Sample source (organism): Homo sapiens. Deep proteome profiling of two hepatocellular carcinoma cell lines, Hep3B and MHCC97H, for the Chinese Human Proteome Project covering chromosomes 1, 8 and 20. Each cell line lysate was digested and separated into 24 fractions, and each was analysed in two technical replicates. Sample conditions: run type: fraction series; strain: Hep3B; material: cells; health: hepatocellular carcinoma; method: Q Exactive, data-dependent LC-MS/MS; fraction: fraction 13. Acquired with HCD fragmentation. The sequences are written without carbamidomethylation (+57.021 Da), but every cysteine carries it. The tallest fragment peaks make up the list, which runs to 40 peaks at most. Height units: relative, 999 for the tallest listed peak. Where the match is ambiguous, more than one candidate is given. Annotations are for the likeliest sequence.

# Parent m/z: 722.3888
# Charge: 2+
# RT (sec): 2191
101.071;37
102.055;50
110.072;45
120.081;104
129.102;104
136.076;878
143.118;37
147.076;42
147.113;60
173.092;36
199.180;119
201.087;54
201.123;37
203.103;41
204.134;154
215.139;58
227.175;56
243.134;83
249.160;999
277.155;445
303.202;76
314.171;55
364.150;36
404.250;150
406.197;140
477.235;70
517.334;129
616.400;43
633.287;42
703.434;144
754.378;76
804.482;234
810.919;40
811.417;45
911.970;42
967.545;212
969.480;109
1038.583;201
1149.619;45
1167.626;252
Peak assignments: y1 +K (147.113), y2 +G (204.134), y3 +V (303.202), y4 +T (404.250), y5 +L (517.334), y6 +V (616.400), y7 +S (703.434), y8 +T (804.482), y9 +Y (967.545), y10 +A (1038.583), y11 +E (1167.626), b2 +YL (277.155), b3 +E (406.197), b4 +A (477.235), y1-H2O (129.102), y11-H2O (1149.619), a2 (249.160), internal-EA-CO (173.092), internal-EA (201.087), internal-TV (201.123), internal-LT (215.139), internal-LE (243.134), internal-LEA (314.171), internal-EAY (364.150), imm(E) (102.055), imm(Y) (136.076)
Candidates: {"YLEAYTSVLTVGK": "confident"}
Chemical formula: C67H106N14O21
Error: -1.8 ppm
Intensity explained: 85%
Protein: Diphthine methyl ester synthase (DPH5, Q9H2P9)
Species: Homo sapiens
Stretches of unproven order: Y1-L2